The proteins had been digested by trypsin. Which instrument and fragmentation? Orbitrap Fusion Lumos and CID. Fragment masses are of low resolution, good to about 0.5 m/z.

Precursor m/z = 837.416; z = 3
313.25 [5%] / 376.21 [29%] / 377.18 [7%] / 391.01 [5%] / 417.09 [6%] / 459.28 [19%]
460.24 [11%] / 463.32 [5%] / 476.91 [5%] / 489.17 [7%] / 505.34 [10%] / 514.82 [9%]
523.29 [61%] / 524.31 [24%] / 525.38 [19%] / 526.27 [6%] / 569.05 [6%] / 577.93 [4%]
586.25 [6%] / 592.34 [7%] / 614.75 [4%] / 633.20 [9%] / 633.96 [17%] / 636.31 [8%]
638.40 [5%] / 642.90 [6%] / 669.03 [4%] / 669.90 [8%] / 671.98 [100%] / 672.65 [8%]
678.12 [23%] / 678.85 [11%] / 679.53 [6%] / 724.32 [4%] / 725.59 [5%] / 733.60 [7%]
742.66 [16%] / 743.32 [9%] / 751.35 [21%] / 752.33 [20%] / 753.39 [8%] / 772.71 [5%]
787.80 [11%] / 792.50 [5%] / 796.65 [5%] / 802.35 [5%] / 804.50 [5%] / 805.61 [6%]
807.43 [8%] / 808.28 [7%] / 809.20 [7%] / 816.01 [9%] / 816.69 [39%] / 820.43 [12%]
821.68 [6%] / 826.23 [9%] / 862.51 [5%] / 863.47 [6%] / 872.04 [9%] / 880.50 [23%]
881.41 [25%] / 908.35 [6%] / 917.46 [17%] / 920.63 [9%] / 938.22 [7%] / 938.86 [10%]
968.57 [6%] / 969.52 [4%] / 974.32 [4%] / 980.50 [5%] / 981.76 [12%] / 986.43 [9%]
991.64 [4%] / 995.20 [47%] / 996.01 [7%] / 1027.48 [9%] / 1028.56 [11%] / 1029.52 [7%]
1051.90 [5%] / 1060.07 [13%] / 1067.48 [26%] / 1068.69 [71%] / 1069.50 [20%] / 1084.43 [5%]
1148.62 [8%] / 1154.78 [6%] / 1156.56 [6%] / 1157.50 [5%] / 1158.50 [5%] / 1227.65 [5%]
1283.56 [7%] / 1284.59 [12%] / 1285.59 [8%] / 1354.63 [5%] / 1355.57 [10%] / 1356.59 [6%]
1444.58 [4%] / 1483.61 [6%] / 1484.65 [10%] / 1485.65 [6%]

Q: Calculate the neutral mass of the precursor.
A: (m/z − 1.00728) × 3 = 2509.226 Da.

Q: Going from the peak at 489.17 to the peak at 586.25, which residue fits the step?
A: The gap is 97.08, which matches proline (P), residue mass 97.05.

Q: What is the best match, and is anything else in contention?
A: [+229.1629]-DSGPPPSTVSEAEFEDIM[+15.9949]K[+229.1629]
Confidence in the match: near certain

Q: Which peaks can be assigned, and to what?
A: y2 at 523.29 | y1 at 376.21 | b9 at 1067.48 | y2 iso1 at 524.31 | b12²⁺ at 678.12 | y5 or b15²⁺ at 880.50 | y4 at 751.35 | b13²⁺ at 742.66 | y9²⁺ at 678.85 | y2-H2O or y6-H2O²⁺ at 505.34 | b14²⁺ at 816.01 | y6 at 1027.48 | y3 at 636.31 | y1 iso1 at 377.18 | b3 at 489.17 | b11 at 1283.56 | b4 at 586.25 | b8 at 968.57 | b13 at 1483.61 | y7 at 1156.56 | b12 at 1354.63 | y8 at 1227.65 | b10²⁺ at 577.93 | b8 iso1 at 969.52